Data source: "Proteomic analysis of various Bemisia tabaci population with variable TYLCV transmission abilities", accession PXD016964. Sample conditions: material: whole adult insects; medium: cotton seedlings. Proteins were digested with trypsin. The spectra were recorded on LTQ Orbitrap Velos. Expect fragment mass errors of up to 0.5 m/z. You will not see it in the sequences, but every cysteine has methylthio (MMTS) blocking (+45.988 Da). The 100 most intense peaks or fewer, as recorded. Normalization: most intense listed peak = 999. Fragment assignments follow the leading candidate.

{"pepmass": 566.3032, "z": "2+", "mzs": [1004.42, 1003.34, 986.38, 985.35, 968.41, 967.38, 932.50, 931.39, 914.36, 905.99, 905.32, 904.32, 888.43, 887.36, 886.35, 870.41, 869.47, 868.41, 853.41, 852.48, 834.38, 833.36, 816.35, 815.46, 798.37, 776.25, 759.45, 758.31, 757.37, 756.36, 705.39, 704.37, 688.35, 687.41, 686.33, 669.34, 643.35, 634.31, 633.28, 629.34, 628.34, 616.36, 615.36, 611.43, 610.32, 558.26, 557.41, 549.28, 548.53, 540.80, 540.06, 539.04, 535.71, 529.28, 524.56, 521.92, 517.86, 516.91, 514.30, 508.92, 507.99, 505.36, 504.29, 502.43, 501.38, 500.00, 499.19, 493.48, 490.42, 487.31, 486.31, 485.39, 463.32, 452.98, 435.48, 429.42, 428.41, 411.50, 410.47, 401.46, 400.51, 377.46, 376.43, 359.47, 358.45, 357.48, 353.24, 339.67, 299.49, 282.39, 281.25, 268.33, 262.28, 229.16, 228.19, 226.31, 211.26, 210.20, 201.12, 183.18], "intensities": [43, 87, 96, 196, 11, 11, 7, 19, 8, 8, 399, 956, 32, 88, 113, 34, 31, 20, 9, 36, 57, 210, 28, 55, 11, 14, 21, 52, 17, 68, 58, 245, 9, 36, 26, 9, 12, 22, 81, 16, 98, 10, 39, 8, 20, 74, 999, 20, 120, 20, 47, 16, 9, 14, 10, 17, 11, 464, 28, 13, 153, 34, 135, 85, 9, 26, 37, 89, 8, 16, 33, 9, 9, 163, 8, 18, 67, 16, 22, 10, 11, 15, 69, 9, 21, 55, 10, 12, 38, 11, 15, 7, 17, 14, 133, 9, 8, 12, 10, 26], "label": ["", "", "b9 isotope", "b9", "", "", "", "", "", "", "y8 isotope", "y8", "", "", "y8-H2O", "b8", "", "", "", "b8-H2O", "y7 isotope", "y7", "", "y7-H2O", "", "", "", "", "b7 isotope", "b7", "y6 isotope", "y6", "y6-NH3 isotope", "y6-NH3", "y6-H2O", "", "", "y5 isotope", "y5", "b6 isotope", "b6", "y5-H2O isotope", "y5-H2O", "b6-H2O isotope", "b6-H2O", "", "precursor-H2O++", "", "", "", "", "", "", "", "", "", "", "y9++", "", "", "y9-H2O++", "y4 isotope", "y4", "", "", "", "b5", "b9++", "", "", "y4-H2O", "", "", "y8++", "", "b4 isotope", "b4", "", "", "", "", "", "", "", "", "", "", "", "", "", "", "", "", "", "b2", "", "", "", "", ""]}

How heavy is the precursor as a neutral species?
It comes to 1130.592 Da, via (m/z − 1.00728) × 2.

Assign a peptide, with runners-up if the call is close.
VKAEAEKNDK
Posterior probability: 0.99
Not ruled out: n/a

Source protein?
Heat shock protein 83 (BEMITA_LOCUS9648, A0A9P0G2I8), residues 707 to 716 (not unique: other genes encoding it, 5).

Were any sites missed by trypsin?
The peptide has 2, after K2 and K7.

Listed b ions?
b2, b4, b5, b6, b7, b8 and b9.